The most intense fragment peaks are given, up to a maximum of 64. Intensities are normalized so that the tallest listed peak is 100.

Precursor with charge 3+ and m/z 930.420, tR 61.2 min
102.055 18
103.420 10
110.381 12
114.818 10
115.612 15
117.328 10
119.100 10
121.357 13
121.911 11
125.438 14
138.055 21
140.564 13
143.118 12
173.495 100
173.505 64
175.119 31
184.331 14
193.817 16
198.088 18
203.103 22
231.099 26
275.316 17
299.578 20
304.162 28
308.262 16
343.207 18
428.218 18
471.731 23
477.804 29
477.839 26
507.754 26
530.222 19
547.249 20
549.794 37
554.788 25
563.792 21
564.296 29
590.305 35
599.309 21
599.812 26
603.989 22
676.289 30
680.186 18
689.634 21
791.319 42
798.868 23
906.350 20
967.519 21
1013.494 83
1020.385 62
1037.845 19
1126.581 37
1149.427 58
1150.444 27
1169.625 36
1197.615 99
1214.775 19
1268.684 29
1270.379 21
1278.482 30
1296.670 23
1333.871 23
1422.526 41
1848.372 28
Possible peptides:
  TELSEREPALAVAGSEENDDENEER - 0.99
Mods: none | Share of listed intensity explained: 54% | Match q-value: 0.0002 | Species: Mus musculus
Identified fragments:
1197.615: b11
1013.494: b9
1020.385: y8
1149.427: y9
791.319: y6
1422.526: y12
1126.581: b10
1169.625: a11
590.305: b11-H2O²⁺
175.119: y1
1278.482: y10
676.289: y5
564.296: b10²⁺ iso1
1268.684: a12
304.162: y2
231.099: b2
599.812: b11²⁺ iso1
554.788: b10-H2O²⁺
1296.670: b12
471.731: b8²⁺
203.103: a2
599.309: b11²⁺
563.792: b10²⁺
547.249: y4
906.350: y7
530.222: y4-NH3
102.055: immonium E

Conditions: Source organism: Mus musculus. The peptides result from digestion with trypsin. Setup: Orbitrap Fusion, HCD.